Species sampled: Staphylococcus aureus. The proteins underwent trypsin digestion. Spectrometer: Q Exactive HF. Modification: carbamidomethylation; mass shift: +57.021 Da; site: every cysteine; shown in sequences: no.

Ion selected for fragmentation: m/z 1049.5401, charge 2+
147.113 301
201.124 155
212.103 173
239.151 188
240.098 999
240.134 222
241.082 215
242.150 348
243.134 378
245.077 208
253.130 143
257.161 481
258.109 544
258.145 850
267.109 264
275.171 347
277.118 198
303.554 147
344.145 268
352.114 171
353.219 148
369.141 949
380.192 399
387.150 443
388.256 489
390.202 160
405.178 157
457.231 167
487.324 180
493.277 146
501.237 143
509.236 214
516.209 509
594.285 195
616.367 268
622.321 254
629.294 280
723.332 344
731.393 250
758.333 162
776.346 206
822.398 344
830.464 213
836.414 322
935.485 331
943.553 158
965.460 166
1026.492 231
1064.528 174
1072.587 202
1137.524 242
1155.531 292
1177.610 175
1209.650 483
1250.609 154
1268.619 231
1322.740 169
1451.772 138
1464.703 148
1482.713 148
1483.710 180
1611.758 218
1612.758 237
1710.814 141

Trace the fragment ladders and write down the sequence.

Converting the precursor at m/z 1049.5401 (2+) to neutral mass gives 2097.066 Da.

y ladder, starting at 19.018 for water plus a proton, read from the C-terminus:
y1 147.113: +128.095 = K
y2 275.171: +128.058 = Q
y3 388.256: +113.085 = L/I
y4 487.324: +99.068 = V
y5 616.367: +129.043 = E
y6 731.393: +115.026 = D
y7 830.464: +99.071 = V
y8 943.553: +113.089 = L/I
y9 1072.587: +129.034 = E
y10 1209.650: +137.063 = H
y11 1322.740: +113.090 = L/I
y12 1451.772: +129.032 = E
Intact peptide (MH+) less the final y ion: 646.30 = a gap, not read here

Reading the b ions from the N-terminus, with a proton (1.007) as the start:
b2 258.109: +257.102 = a mass that would fit A + W, or C(+57.02) + P, or E + Q
b3 387.150: +129.041 = E
b? 776.346: +389.196 = a gap, not read here
b? 1026.492: +250.146 = a mass that would fit H + L/I
b? 1155.531: +129.039 = E
b? 1268.619: +113.088 = L/I
b? 1482.713: +214.094 = a mass that would fit D + V
b? 1611.758: +129.045 = E
b? 1710.814: +99.056 = V
From the last b ion to the whole peptide (MH+, less water): 369.25 = a gap, not read here

Given the precursor mass, the b ion at 387.150 and the y ion at 1451.772 break bonds that are 260.16 apart: a mass that would fit F + L/I

So far the sequence reads (257.102 Da)E(260.16 Da)ELHELVDEVLQK, with masses in place of the unread parts. L = Leu or Ile.

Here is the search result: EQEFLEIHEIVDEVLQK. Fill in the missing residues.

Gap 257.102 -> EQ (257.101)
Gap 260.16 -> FL (260.152)
The whole peptide comes to 2097.063 Da, against 2097.066 measured.

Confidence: 99%
Marked peaks: y(1)+ +K 147.113; y(2)+ +Q 275.171; y(3)+ +L 388.256; y(4)+ +V 487.324; y(5)+ +E 616.367; y(6)+ +D 731.393; y(7)+ +V 830.464; y(8)+ +I 943.553; y(9)+ +E 1072.587; y(10)+ +H 1209.650; y(11)+ +I 1322.740; y(12)+ +E 1451.772; b(2)+ +EQ 258.109; b(3)+ +E 387.150; b(6)+ +FLE 776.346; b(8)+ +IH 1026.492; b(9)+ +E 1155.531; b(10)+ +I 1268.619; b(12)+ +VD 1482.713; b(13)+ +E 1611.758; b(14)+ +V 1710.814; y(2)-H2O+ 257.161; y(2)-NH3+ 258.145; b(2)-H2O+ 240.098; b(2)-NH3+ 241.082; b(3)-H2O+ 369.141; b(4)-H2O+ 516.209; b(5)-H2O+ 629.294; b(6)-H2O+ 758.333; b(9)-H2O+ 1137.524; b(10)-H2O+ 1250.609; b(12)-H2O+ 1464.703; int(LQ) 242.150; int(LE) 243.134; int(DE) 245.077; int(HE) 267.109; int(EF) 277.118; int(VDE) 344.145; int(EIH) 380.192; int(EFL) 390.202; int(QEF) 405.178; int(EIVD) 457.231; int(LEIH) 493.277; int(EIHE) 509.236; b(12)+ isotope 1483.710; b(13)+ isotope 1612.758